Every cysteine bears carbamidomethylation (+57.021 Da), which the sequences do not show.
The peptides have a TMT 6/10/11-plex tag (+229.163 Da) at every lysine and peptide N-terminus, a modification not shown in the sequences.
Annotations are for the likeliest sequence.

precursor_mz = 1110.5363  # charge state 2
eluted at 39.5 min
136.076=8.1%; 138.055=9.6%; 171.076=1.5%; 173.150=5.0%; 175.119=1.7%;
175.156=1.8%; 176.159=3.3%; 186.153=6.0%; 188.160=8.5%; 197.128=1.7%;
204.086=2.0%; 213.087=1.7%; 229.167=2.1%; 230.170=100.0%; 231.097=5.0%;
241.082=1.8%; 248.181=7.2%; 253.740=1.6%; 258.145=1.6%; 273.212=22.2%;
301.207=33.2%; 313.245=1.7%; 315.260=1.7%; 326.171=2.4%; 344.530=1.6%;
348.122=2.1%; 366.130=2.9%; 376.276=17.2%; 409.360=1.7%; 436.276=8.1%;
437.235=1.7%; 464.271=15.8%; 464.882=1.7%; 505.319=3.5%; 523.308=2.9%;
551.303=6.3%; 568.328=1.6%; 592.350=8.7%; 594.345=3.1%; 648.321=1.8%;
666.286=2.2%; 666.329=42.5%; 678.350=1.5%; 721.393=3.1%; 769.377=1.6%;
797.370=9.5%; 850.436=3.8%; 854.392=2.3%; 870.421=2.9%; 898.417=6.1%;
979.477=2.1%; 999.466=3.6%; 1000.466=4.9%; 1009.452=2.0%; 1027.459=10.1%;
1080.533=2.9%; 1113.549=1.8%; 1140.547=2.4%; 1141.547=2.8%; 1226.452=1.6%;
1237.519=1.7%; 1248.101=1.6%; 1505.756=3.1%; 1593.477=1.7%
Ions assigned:
376.276 → y1 +K
505.319 → y2 +E
592.350 → y3 +S
721.393 → y4 +E
850.436 → y5 +E
979.477 → y6 +E
1080.533 → y7 +T
301.207 → b1 +A
464.271 → b2 +Y
551.303 → b3 +S
666.329 → b4 +D
797.370 → b5 +M
898.417 → b6 +T
1027.459 → b7 +E
1140.547 → b8 +L
648.321 → b4-H2O
1009.452 → b7-H2O
273.212 → a1
436.276 → a2
523.308 → a3
769.377 → a5
870.421 → a6
999.466 → a7
213.087 → int TE-H2O
231.097 → int TE
348.122 → int DMT
366.130 → int YSD
136.076 → Imm-Y
230.170 → tag ion
1141.547 → b8 isotope
Peptide: AYSDMTELTEEESEK (prob. 0.99)
Elemental formula: C88[13C]8H152N18[15N]2O37S | Precursor mass error: +1.1 ppm | Bond coverage: 14 of 14 | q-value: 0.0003 | Protein match: Regulator of microtubule dynamics protein 3 (Rmdn3, Q66H15) | Species: Rattus norvegicus | Order taken from the database: none

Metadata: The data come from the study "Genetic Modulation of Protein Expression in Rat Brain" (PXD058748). The sample analysed here came from Rattus norvegicus. The sample: material: whole brain. Enzymatic digestion was performed using trypsin. Which instrument and fragmentation? Orbitrap Fusion and HCD.